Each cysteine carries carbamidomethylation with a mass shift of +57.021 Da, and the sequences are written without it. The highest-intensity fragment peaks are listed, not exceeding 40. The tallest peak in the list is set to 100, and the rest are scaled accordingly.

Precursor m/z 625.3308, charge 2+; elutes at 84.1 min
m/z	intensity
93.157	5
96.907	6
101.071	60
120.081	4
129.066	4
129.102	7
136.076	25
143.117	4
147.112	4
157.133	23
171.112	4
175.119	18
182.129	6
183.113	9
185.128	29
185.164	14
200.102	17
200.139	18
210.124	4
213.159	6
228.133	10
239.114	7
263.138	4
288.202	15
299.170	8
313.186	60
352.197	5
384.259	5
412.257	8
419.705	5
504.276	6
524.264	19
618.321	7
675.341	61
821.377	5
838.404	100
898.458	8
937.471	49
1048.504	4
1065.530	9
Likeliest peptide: LAQVYGNSEIR (high, 99%)
Mods: none
Calculated mass: 1248.6463 Da
Mass error: +0.6 ppm
Bonds covered: 8 of 10
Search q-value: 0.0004
Order not fixed by the main ion series: L1-A2, S8-E9
Fragment assignments: y1 at 175.12 | y2 at 288.20 | y4 at 504.28 | y5 at 618.32 | y6 at 675.34 | y7 at 838.40 | y7++ at 419.71 | y8 at 937.47 | y9 at 1065.53 | b2 at 185.13 | b3 at 313.19 | b4 at 412.26 | y7-NH3 at 821.38 | y9-NH3 at 1048.50 | y9-H2O++ at 524.26 | a2 at 157.13 | a4 at 384.26 | internal AQ at 200.10 | internal QV-CO at 200.14 | internal QV at 228.13 | internal VY at 263.14 | internal AQV at 299.17 | imm Q at 101.07 | imm Y at 136.08

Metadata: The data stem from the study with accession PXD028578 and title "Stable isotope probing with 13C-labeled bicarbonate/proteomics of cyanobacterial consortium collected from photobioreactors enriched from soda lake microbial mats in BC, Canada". Sampled organism(s): Phormidium sp. OSCR. Recorded for this sample: material: cell pellet; treatment: 13C-bicarbonate (2% 13C); setting: stirred photobioreactor, 16:8 h light:dark. Protease: trypsin. Which instrument and fragmentation? Q Exactive and HCD.